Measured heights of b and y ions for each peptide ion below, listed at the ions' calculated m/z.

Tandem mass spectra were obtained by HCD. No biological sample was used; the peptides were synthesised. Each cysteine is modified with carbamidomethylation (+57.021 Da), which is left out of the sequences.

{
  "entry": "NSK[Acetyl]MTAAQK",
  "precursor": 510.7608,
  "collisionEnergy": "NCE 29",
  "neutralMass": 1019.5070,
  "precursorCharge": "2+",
  "m_z": [147.113, 202.082, 275.171, 346.208, 372.188, 410.223, 417.246, 453.739, 503.228, 518.293, 649.334, 819.439, 906.471],
  "int": [270, 180, 70, 150, 400, 170, 170, 220, 60, 519, 999, 410, 80],
  "label": ["y(1)", "b(2)", "y(2)", "y(3)", "b(3)", "y(7)(2+)", "y(4)", "y(8)(2+)", "b(4)", "y(5)", "y(6)", "y(7)", "y(8)"]
}

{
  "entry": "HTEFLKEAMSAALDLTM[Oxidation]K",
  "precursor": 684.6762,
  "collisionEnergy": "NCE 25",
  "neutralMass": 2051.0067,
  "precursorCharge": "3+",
  "m_z": [147.113, 239.114, 294.148, 443.227, 478.745, 508.280, 544.266, 587.782, 623.307, 628.309, 658.819, 715.361, 736.391, 772.874, 807.428, 878.465, 907.457, 957.981, 965.497, 1096.538],
  "int": [166, 500, 166, 166, 500, 500, 666, 333, 999, 833, 500, 333, 666, 500, 999, 666, 500, 500, 999, 333],
  "label": ["y(1)", "b(2)", "y(2)", "b(7)(2+)", "b(8)(2+)", "y(4)", "b(9)(2+)", "b(10)(2+)", "y(5)", "b(5)", "b(12)(2+)", "b(13)(2+)", "y(6)", "b(14)(2+)", "y(7)", "y(8)", "y(16)(2+)", "y(17)(2+)", "y(9)", "y(10)"]
}

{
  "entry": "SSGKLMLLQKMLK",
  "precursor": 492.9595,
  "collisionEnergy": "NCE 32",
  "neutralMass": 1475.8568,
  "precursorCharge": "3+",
  "m_z": [147.113, 175.071, 260.197, 360.188, 380.741, 391.237, 473.272, 502.803, 519.332, 559.345, 604.312, 609.341, 647.391, 651.904, 695.420, 717.396, 760.475, 830.480, 873.559, 958.539, 1004.599, 1117.684],
  "int": [999, 293, 453, 120, 93, 306, 186, 67, 346, 213, 626, 120, 506, 440, 280, 639, 480, 120, 280, 67, 200, 67],
  "label": ["y(1)", "b(2)", "y(2)", "b(4)", "y(6)(2+)", "y(3)", "b(5)", "y(8)(2+)", "y(4)", "y(9)(2+)", "b(6)", "b(11)(2+)", "y(5)", "y(11)(2+)", "y(12)(2+)", "b(7)", "y(6)", "b(8)", "y(7)", "b(9)", "y(8)", "y(9)"]
}

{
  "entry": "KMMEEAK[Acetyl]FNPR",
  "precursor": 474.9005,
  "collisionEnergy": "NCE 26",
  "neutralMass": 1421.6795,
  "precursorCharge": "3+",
  "m_z": [136.589, 175.119, 267.145, 272.172, 352.198, 386.215, 387.716, 391.183, 445.709, 520.226, 533.283, 649.268, 703.389, 720.305, 774.426, 890.411, 903.468],
  "int": [20, 50, 50, 260, 130, 290, 30, 30, 20, 60, 999, 150, 180, 130, 50, 110, 20],
  "label": ["y(2)(2+)", "y(1)", "y(4)(2+)", "y(2)", "y(5)(2+)", "y(3)", "y(6)(2+)", "b(3)", "b(7)(2+)", "b(4)", "y(4)", "b(5)", "y(5)", "b(6)", "y(6)", "b(7)", "y(7)"]
}

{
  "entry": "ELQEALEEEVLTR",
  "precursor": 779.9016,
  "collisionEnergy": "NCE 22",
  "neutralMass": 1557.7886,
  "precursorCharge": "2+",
  "m_z": [175.119, 243.134, 276.167, 371.193, 389.251, 488.319, 500.235, 571.272, 594.809, 617.362, 658.838, 684.356, 715.380, 746.404, 813.399, 875.447, 942.441, 988.531, 1059.568, 1071.484, 1170.552, 1188.611, 1283.637, 1316.669, 1384.684],
  "int": [160, 110, 420, 270, 529, 240, 230, 440, 20, 290, 679, 330, 50, 559, 150, 999, 80, 829, 519, 90, 140, 450, 70, 100, 30],
  "label": ["y(1)", "b(2)", "y(2)", "b(3)", "y(3)", "y(4)", "b(4)", "b(5)", "y(10)(2+)", "y(5)", "y(11)(2+)", "b(6)", "y(12)(2+)", "y(6)", "b(7)", "y(7)", "b(8)", "y(8)", "y(9)", "b(9)", "b(10)", "y(10)", "b(11)", "y(11)", "b(12)"]
}

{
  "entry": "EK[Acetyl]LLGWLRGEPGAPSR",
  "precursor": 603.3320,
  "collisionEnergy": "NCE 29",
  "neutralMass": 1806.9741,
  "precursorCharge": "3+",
  "m_z": [175.119, 292.661, 300.155, 359.204, 413.239, 463.744, 487.262, 520.286, 584.315, 613.325, 641.836, 689.878, 698.378, 754.920, 770.379, 839.973],
  "int": [20, 120, 170, 30, 80, 60, 40, 130, 260, 140, 999, 10, 819, 799, 30, 20],
  "label": ["y(1)", "y(6)(2+)", "b(2)", "y(3)", "b(3)", "y(9)(2+)", "y(5)", "y(10)(2+)", "y(6)", "y(11)(2+)", "y(12)(2+)", "b(12)(2+)", "y(13)(2+)", "y(14)(2+)", "y(8)", "y(15)(2+)"]
}

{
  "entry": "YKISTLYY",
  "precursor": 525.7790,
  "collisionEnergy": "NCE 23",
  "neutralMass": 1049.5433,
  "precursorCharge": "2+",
  "m_z": [182.081, 292.166, 345.145, 353.710, 405.250, 435.242, 458.229, 492.282, 559.276, 593.329, 646.308, 706.413, 759.392, 869.477, 887.487],
  "int": [949, 140, 529, 10, 40, 60, 30, 50, 40, 60, 20, 649, 80, 999, 50],
  "label": ["y(1)", "b(2)", "y(2)", "b(6)(2+)", "b(3)", "b(7)(2+)", "y(3)", "b(4)", "y(4)", "b(5)", "y(5)", "b(6)", "y(6)", "b(7)", "y(7)"]
}

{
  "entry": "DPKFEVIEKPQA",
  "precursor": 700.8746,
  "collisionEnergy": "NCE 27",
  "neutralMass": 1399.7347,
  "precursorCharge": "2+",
  "m_z": [213.087, 315.166, 341.182, 443.261, 488.250, 572.304, 594.835, 617.293, 643.361, 656.351, 685.388, 716.361, 784.456, 829.445, 913.499, 958.488, 1060.567, 1086.583],
  "int": [30, 200, 50, 60, 50, 60, 150, 30, 999, 10, 80, 30, 60, 20, 70, 20, 110, 10],
  "label": ["b(2)", "y(3)", "b(3)", "y(4)", "b(4)", "y(5)", "y(10)(2+)", "b(5)", "y(11)(2+)", "b(11)(2+)", "y(6)", "b(6)", "y(7)", "b(7)", "y(8)", "b(8)", "y(9)", "b(9)"]
}

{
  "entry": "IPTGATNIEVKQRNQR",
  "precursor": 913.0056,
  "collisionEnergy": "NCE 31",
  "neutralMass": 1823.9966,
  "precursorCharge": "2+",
  "m_z": [175.119, 211.144, 303.178, 369.213, 417.220, 440.250, 573.322, 585.839, 642.860, 655.341, 693.384, 728.903, 757.413, 768.425, 807.937, 825.950, 856.464, 897.468, 928.544, 996.536, 1057.586, 1408.791, 1650.892],
  "int": [450, 140, 150, 60, 230, 100, 70, 70, 60, 140, 110, 60, 170, 90, 210, 130, 999, 210, 320, 60, 80, 60, 70],
  "label": ["y(1)", "b(2)", "y(2)", "b(4)", "y(3)", "b(5)", "y(4)", "y(9)(2+)", "y(10)(2+)", "b(7)", "y(11)(2+)", "y(12)(2+)", "y(13)(2+)", "b(8)", "y(14)(2+)", "b(15)(2+)", "y(15)(2+)", "b(9)", "y(7)", "b(10)", "y(8)", "b(13)", "b(15)"]
}

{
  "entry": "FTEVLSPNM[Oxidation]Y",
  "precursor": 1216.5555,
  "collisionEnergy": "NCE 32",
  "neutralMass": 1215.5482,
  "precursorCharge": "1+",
  "m_z": [249.123, 329.117, 378.166, 443.159, 477.234, 540.212, 590.318, 627.244, 677.350, 740.328],
  "int": [40, 310, 120, 180, 90, 999, 30, 360, 20, 30],
  "label": ["b(2)", "y(2)", "b(3)", "y(3)", "b(4)", "y(4)", "b(5)", "y(5)", "b(6)", "y(6)"]
}

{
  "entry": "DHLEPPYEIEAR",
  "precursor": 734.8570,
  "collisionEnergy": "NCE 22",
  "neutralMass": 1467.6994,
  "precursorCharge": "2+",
  "m_z": [175.119, 246.156, 253.093, 366.177, 487.751, 495.220, 592.273, 677.344, 877.441, 974.494, 1103.537, 1216.621, 1223.558],
  "int": [10, 40, 350, 280, 50, 959, 20, 80, 30, 999, 200, 130, 10],
  "label": ["y(1)", "y(2)", "b(2)", "b(3)", "y(8)(2+)", "b(4)", "b(5)", "y(11)(2+)", "y(7)", "y(8)", "y(9)", "y(10)", "b(10)"]
}

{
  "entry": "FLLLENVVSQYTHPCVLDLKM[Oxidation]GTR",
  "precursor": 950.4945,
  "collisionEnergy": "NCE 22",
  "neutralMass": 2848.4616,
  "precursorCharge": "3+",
  "m_z": [261.160, 374.244, 487.328, 616.370, 653.336, 721.403, 721.866, 730.413, 772.390, 829.482, 853.921, 917.951, 928.550, 950.985, 961.467, 1011.001, 1060.535, 1117.556, 1182.078, 1238.620, 1287.658, 1295.162, 1305.665, 1306.704],
  "int": [346, 346, 77, 115, 115, 38, 77, 77, 77, 192, 154, 115, 77, 999, 577, 884, 154, 461, 500, 307, 38, 192, 77, 38],
  "label": ["b(2)", "b(3)", "b(4)", "b(5)", "y(11)(2+)", "y(6)", "y(12)(2+)", "b(6)", "y(13)(2+)", "b(7)", "y(14)(2+)", "y(15)(2+)", "b(8)", "b(16)(2+)", "y(16)(2+)", "y(17)(2+)", "y(18)(2+)", "y(19)(2+)", "y(20)(2+)", "y(21)(2+)", "b(22)(2+)", "y(22)(2+)", "y(11)", "b(11)"]
}

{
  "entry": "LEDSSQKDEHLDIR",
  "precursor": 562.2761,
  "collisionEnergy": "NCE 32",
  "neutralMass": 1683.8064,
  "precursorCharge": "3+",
  "m_z": [175.119, 243.134, 288.203, 327.190, 358.161, 391.711, 403.230, 449.225, 513.272, 516.314, 577.302, 585.257, 620.818, 653.373, 664.334, 699.313, 721.847, 782.416, 786.368, 897.442, 903.405, 1025.537, 1032.448, 1153.596],
  "int": [90, 240, 999, 50, 60, 50, 110, 20, 60, 120, 30, 40, 130, 100, 270, 90, 699, 100, 400, 180, 50, 100, 20, 20],
  "label": ["y(1)", "b(2)", "y(2)", "y(5)(2+)", "b(3)", "y(6)(2+)", "y(3)", "y(7)(2+)", "y(8)(2+)", "y(4)", "y(9)(2+)", "b(10)(2+)", "y(10)(2+)", "y(5)", "y(11)(2+)", "b(12)(2+)", "y(12)(2+)", "y(6)", "y(13)(2+)", "y(7)", "b(8)", "y(8)", "b(9)", "y(9)"]
}

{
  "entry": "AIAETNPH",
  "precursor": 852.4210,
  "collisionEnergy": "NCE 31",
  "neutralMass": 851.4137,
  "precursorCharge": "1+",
  "m_z": [156.077, 185.128, 253.130, 256.166, 367.172, 385.208, 468.220, 486.256, 597.263, 600.299, 668.300, 697.352],
  "int": [270, 50, 999, 50, 80, 60, 140, 50, 30, 80, 80, 30],
  "label": ["y(1)", "b(2)", "y(2)", "b(3)", "y(3)", "b(4)", "y(4)", "b(5)", "y(5)", "b(6)", "y(6)", "b(7)"]
}